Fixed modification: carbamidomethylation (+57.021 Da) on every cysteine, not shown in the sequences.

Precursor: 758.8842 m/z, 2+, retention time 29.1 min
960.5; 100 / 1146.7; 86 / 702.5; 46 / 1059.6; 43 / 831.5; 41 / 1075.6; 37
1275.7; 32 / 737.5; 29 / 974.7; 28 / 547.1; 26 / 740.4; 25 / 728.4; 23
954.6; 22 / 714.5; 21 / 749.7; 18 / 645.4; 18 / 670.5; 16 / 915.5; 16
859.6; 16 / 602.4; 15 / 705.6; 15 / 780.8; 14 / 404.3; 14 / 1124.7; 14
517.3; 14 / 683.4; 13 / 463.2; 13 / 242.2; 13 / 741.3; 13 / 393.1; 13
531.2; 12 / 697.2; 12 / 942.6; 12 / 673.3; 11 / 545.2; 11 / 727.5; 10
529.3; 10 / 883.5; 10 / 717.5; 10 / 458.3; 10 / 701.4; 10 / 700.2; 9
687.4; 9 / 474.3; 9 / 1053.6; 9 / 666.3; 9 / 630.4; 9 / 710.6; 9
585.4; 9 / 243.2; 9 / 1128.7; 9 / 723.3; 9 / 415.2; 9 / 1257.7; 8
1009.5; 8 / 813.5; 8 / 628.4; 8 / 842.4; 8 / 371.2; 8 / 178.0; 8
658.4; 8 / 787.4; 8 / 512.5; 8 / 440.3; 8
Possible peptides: {"GALESVEEGQITAGR": "99%"}
Elemental formula: C62H105N19O25
Monoisotopic mass: 1515.7529 Da
Intensity explained: 43%
Cleavages seen: 9 of 14
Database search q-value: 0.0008
Order not fixed by the main ion series: G1-L3, T12-R15
Matched peaks:
404.3 y4
517.3 y5
645.4 y6
702.5 y7
831.5 y8
960.5 y9
1059.6 y10
1146.7 y11
1275.7 y12
242.2 b3
371.2 b4
458.3 b5
628.4 y6-17
813.5 y8-18
1128.7 y11-18
440.3 b5-18
658.4 a7
787.4 a8
1257.7 a13 or y12-18

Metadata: Conditions of this sample: run type: fraction series; organism: Candidatus Nanohaloarchaeum antarcticus with Halorubrum lacusprofundi (enrichment co-culture); material: cells (whole cell protein extract); extract: SDS-PAGE gel slice, in-gel trypsin digest; fraction: gel slice 175-315 kDa. The digestion used trypsin. Which instrument? Orbitrap Fusion Lumos. Fragment m/z values are accurate only to about 0.5.